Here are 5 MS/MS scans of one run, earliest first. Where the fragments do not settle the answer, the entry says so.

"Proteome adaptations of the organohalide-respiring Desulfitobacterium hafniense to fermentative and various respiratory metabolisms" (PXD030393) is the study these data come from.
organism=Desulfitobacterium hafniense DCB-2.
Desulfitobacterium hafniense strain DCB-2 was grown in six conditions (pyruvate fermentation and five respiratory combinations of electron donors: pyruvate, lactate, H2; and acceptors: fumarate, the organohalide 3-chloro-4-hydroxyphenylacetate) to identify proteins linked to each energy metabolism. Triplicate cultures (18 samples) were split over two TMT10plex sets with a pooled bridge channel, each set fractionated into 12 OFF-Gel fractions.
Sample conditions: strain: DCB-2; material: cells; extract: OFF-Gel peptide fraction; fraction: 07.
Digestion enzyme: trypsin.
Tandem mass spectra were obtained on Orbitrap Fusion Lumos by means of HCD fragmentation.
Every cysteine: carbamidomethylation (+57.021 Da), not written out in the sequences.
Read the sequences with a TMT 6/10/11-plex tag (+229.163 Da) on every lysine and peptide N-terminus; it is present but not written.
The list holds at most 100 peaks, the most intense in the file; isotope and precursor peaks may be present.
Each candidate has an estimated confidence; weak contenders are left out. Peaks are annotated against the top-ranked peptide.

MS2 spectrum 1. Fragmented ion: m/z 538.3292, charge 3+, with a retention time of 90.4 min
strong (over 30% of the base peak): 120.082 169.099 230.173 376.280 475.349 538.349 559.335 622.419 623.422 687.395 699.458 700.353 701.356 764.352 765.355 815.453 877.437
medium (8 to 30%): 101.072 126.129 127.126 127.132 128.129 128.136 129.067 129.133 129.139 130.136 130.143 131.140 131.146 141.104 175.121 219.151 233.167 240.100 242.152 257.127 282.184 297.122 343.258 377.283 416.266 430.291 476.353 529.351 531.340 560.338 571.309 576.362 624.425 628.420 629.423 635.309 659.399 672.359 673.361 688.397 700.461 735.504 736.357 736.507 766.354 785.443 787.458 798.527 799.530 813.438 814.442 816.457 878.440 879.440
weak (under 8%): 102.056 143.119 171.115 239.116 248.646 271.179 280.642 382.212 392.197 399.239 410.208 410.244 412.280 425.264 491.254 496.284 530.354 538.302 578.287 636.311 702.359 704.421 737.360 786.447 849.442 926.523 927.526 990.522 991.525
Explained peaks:
101.072 Q immonium
102.056 E immonium
126.129 reporter ion
127.126 reporter ion
127.132 reporter ion
128.129 reporter ion
128.136 reporter ion
129.133 reporter ion
129.139 reporter ion
130.136 reporter ion
130.143 reporter ion
131.140 reporter ion
131.146 reporter ion
175.121 y(1)
230.173 intact tag
271.179 y(2)-NH3
343.258 b(1)
399.239 y(3)-NH3
412.280 b(2)-H2O
416.266 y(3)
430.291 b(2)
529.351 y(4)
530.354 y(4) iso1
531.340 a(3)
559.335 b(3)
560.338 b(3) iso1
628.420 y(5)
629.423 y(5) iso1
659.399 a(4)
687.395 b(4)
688.397 b(4) iso1
699.458 y(6)
700.461 y(6) iso1
787.458 a(5)
798.527 y(7)
799.530 y(7) iso1
815.453 b(5)
816.457 b(5) iso1
Assignment: LSEQQVAVIQLR (confident, 99%)
Likely also present: M(+15.99)NSGEILFVK, charge 3, m/z 537.98; its peaks: y(1) 376.280, y(2) 475.349, b(2) 491.254, b(3) 578.287, y(3) 622.419, b(4) 635.309, y(4) 735.504, b(5) 764.352, b(6) 877.437, b(7) 990.522

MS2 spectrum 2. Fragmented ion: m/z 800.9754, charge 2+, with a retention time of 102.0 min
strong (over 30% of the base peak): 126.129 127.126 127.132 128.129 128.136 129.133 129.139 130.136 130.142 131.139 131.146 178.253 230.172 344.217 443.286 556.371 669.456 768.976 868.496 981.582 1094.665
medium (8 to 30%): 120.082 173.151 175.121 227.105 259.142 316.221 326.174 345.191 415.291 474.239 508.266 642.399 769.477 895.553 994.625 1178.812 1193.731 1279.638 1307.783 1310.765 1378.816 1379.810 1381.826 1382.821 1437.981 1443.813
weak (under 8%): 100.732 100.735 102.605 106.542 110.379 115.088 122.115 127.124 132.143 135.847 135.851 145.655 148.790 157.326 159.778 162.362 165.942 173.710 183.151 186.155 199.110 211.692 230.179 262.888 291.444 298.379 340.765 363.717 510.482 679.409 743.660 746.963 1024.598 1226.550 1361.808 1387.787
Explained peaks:
126.129 reporter ion
127.124 reporter ion
127.126 reporter ion
127.132 reporter ion
128.129 reporter ion
128.136 reporter ion
129.133 reporter ion
129.139 reporter ion
130.136 reporter ion
130.142 reporter ion
131.139 reporter ion
131.146 reporter ion
132.143 reporter ion iso1
175.121 y(1)
230.172 intact tag
259.142 y(2)-NH3
316.221 a(1)
326.174 internal PEV
344.217 b(1)
345.191 y(6)-NH3++
415.291 a(2)
443.286 b(2)
556.371 b(3)
642.399 y(6)-CH4SO
669.456 b(4)
768.976 prec-CH4SO++
769.477 prec-CH4SO++ iso1
868.496 y(8)-CH4SO
895.553 b(6)
981.582 y(9)-CH4SO
994.625 b(7)
1094.665 y(10)-CH4SO
1193.731 y(11)-CH4SO
1307.783 b(10)-H2O
Assignment: NVIIPEVLM(+15.99)ATR (leaning, 80%) / anything else (doubtful, 20%)

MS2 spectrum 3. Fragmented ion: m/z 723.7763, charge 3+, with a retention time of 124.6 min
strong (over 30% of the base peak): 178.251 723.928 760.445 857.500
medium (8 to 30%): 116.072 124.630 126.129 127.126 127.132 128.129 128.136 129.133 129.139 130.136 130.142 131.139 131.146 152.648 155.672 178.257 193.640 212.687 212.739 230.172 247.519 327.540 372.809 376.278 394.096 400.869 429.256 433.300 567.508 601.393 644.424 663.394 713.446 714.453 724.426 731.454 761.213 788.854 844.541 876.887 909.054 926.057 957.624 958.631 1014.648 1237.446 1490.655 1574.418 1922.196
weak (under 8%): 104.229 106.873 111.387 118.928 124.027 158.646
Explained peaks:
126.129 reporter ion
127.126 reporter ion
127.132 reporter ion
128.129 reporter ion
128.136 reporter ion
129.133 reporter ion
129.139 reporter ion
130.136 reporter ion
130.142 reporter ion
131.139 reporter ion
131.146 reporter ion
230.172 intact tag
376.278 y(1)
429.256 y(6)++
433.300 y(2)
644.424 b(4)
663.394 y(4)
713.446 b(5)-H2O
714.453 b(5)-H2O iso1
731.454 b(5)
760.445 y(5)
844.541 b(6)
857.500 y(6)
957.624 b(7)
958.631 b(7) iso1
1014.648 b(8)
Assignment: STLLSILGALNPPTEGK (confident, 99%)

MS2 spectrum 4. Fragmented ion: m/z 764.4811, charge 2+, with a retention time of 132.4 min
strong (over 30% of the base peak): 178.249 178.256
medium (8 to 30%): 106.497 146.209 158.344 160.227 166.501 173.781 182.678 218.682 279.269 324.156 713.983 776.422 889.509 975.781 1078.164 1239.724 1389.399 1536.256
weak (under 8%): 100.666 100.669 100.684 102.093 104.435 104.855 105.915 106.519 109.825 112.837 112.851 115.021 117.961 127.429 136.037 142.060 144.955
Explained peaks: none made
Assignment: no confident match

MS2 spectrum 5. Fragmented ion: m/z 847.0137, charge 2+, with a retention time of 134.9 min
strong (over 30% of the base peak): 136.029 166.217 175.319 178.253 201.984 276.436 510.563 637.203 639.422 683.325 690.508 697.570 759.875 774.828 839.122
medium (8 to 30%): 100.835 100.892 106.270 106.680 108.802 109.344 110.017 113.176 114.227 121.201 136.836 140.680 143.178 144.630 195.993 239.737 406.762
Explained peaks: none made
Assignment: no reliable match